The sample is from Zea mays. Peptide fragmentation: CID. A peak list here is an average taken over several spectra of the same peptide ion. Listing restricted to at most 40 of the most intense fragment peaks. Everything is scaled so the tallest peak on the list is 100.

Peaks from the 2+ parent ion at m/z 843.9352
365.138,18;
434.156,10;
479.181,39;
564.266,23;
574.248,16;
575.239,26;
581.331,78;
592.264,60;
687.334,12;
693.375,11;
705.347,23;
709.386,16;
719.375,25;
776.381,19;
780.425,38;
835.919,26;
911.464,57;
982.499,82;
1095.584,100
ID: SYNNILAMAQPLHSK - 0.99
Modifications: none; Monoisotopic mass: 1685.8559 Da; Bonds covered: 8 of 14; Order not fixed by the main ion series: S1-N3, P11-K15
Interpreted peaks: 581.331 is y5 | 709.386 is y6 | 780.425 is y7 | 911.464 is y8 | 982.499 is y9 | 1095.584 is y10 | 365.138 is b3 | 479.181 is b4 | 592.264 is b5 | 705.347 is b6 | 776.381 is b7 | 574.248 is b5-18 | 575.239 is b5-17 | 687.334 is b6-18 | 564.266 is a5